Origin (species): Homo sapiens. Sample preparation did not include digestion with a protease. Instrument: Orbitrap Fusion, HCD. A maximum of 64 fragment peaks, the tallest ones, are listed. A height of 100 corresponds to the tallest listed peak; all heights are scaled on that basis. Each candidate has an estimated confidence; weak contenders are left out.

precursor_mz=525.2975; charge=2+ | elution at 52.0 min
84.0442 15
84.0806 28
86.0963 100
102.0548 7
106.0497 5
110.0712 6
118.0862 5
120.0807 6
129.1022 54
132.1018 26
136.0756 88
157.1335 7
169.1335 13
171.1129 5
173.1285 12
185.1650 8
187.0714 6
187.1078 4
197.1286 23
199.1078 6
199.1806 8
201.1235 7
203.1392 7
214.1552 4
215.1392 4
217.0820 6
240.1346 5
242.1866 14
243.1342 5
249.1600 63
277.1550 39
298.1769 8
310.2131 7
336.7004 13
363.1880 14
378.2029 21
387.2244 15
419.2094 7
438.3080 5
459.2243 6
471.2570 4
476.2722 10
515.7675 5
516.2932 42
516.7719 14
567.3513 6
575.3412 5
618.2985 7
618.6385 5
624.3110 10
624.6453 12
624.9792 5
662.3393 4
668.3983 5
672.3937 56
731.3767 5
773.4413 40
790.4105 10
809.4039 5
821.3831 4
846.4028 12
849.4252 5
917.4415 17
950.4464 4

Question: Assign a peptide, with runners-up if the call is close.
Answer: YLTPVLKES
Estimated probability: 0.99
Other contenders: -

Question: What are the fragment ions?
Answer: y1 +S = 106.05, y3 +KE = 363.19, y4 +L = 476.27, y5 +V = 575.34, y6 +P = 672.39, y6++ = 336.70, y7 +T = 773.44, y7++ = 387.22, b2 +YL = 277.16, b3 +T = 378.20, y2-H2O = 217.08, a2 = 249.16, p-H2O++ = 516.29, internal-PV-CO = 169.13, internal-TP-CO = 171.11, internal-PV = 197.13, internal-TP = 199.11, internal-LT = 215.14, internal-LK = 242.19, internal-TPV = 298.18, internal-PVL = 310.21, internal-PVLK = 438.31, internal-PVLKE = 567.35, imm(E-H2O) = 84.04, imm(K-NH3) = 84.08, imm(L/I) = 86.10, imm(E) = 102.05, imm(Y) = 136.08

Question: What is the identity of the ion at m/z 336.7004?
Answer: mz=336.7004; ion=y6++; description=the last 6 residues (PVLKES), charge 2+

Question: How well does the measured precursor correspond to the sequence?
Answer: The m/z should be 525.2975 in theory, so the error is 0.0 ppm.

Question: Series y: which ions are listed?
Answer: y1, y3, y4, y5, y6 and y7.